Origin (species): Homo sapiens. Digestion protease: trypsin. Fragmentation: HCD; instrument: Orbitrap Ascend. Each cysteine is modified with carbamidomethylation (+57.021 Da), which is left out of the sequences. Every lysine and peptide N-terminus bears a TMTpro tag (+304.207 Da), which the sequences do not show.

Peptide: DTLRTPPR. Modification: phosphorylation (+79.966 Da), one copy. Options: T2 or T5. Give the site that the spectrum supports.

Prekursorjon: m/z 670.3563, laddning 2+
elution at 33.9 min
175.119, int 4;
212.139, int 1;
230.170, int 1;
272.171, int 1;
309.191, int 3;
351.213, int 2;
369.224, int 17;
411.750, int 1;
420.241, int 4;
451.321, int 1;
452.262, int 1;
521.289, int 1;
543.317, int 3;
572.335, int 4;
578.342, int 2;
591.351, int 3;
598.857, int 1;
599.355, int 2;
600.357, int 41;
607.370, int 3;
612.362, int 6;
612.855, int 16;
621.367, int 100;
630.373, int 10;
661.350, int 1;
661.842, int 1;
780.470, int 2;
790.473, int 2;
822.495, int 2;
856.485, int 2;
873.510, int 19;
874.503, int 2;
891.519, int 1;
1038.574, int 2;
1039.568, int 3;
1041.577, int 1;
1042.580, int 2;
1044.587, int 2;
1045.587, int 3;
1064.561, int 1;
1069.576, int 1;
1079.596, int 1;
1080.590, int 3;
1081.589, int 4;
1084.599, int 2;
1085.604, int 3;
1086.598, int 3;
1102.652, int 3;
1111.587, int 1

The modification must be on T5, not on T2, to fit b2 at 521.289 and b4 at 790.473. Answer: T5 (DTLRT[+79.9663]PPR).

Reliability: 99%
Marked peaks:
y1: 175.119
y2: 272.171
y3-H2O: 351.213
y3: 369.224
y7-H3PO4(2+): 411.750
b1: 420.241
y4-H3PO4: 452.262
b2: 521.289
precursor-H3PO4(2+): 621.367
precursor-H2O(2+): 661.350
precursor-NH3(2+): 661.842
b4: 790.473
y7-H3PO4: 822.495
b5-H3PO4: 873.510